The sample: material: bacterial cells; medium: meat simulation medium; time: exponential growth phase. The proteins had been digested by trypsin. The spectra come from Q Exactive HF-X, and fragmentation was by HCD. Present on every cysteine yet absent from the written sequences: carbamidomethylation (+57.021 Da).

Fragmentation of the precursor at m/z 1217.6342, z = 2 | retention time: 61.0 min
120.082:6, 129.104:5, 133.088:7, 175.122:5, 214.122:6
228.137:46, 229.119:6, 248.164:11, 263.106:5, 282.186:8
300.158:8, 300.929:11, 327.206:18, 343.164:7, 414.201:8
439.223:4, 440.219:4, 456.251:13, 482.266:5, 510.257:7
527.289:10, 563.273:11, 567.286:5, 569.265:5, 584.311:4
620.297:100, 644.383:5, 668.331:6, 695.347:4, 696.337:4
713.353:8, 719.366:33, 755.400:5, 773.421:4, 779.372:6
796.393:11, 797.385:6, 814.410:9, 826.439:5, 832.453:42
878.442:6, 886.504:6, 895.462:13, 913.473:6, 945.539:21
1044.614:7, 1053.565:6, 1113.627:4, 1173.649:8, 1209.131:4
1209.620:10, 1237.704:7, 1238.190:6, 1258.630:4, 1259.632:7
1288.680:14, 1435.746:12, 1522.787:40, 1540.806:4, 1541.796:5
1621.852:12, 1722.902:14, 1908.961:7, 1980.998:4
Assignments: 175.122 y(1) | 644.383 y(6) | 773.421 y(7) | 886.504 y(8) | 1113.627 y(10) | 1541.796 y(14) | 779.372 b(6) | 456.251 y(4)-H2O | 755.400 y(7)-H2O | 1209.131 precursor-NH3++
Possible sequences:
  KINMEYNDEAIQVLEGLEAVR (very likely, 90%)
Modified residues: none; Formula: C105H172N28O36S; Calculated mass: 2433.2210 Da; Bonds covered: 7 of 20; Measured neutral mass: 2433.254 Da